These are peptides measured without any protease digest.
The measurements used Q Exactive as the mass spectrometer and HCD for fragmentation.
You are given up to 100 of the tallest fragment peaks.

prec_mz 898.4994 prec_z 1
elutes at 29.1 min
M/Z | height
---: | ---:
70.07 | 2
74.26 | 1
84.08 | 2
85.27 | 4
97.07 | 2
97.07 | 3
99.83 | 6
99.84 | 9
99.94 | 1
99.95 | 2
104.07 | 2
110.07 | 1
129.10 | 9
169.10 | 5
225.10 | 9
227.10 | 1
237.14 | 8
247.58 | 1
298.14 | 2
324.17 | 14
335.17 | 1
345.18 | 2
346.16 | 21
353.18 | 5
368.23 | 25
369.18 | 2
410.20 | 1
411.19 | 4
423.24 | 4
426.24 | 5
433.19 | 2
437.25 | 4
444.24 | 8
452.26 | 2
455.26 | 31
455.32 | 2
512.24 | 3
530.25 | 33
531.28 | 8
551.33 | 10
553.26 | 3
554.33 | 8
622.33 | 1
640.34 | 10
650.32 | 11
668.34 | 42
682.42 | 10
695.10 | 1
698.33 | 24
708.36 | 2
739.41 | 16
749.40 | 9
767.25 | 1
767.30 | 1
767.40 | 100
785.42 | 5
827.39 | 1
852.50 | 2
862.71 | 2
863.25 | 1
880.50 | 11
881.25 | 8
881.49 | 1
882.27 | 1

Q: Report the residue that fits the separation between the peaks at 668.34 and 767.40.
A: The separation is 99.06, consistent with valine (V) at residue mass 99.07.

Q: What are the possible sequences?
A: SEKVSHVL
Estimated confidence: near certain, 99%
Lower-ranked matches: n/a

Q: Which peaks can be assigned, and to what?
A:
mz,ion
767.40,b7
668.34,b6
455.26,y4
368.23,y3
739.41,a7
324.17,internal-VSH
880.50,parent-H2O
650.32,b6-H2O
640.34,a6
682.42,y6
225.10,internal-SH
749.40,b7-H2O
531.28,b5
554.33,y5
237.14,internal-HV
444.24,b4
426.24,b4-H2O
423.24,internal-VSHV
437.25,y4-H2O
345.18,b3
452.26,internal-KVSH
84.08,imm. K-NH3
110.07,imm. H

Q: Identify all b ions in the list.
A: b3, b4, b5, b6 and b7.

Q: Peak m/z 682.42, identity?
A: The ion at m/z 682.42 is y6, corresponding to the last 6 residues (KVSHVL), charge 1+.